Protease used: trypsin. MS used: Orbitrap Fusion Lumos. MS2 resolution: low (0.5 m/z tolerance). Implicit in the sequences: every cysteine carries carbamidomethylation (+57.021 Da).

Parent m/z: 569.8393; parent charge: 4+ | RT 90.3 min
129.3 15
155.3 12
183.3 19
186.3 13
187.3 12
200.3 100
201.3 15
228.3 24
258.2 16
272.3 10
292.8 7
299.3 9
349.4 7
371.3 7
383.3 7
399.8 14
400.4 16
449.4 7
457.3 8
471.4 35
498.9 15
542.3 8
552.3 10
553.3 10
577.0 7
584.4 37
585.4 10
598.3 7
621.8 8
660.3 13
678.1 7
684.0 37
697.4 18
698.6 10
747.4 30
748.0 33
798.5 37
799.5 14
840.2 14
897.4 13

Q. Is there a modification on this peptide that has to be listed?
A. None to report.

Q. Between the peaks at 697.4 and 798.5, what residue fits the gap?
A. Taking the difference yields 101.1, in agreement with threonine (T), residue mass 101.0.

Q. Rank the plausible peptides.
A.
1. NIADALGKPLGDLTVTILAKPR | 99%

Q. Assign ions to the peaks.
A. 272.3 = y2; 400.4 = y3; 471.4 = y4; 584.4 = y5; 292.8 = y5^2; 697.4 = y6; 349.4 = y6^2; 798.5 = y7; 399.8 = y7^2; 897.4 = y8; 449.4 = y8^2; 747.4 = y14^2; 498.9 = y14^3; 840.2 = y16^2; 621.8 = y18^3; 660.3 = y19^3; 684.0 = y20^3; 228.3 = b2; 299.3 = b3; 598.3 = b6; 383.3 = y3-NH3; 200.3 = a2; 457.3 = a5; 585.4 = y5 isotope; 698.6 = y6 isotope; 799.5 = y7 isotope

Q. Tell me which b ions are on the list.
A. b2, b3 and b6.

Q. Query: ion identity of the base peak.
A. That's a2 at m/z 200.3, in other words the first 2 residues (NI), charge 1+, minus CO.

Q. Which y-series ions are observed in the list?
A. y2, y3, y4, y5, y6, y7, y8, y14, y16, y18, y19 and y20.

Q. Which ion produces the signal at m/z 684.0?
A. m/z 684.0, ion y20^3, the last 20 residues (ADALGKPLGDLTVTILAKPR), charge 3+.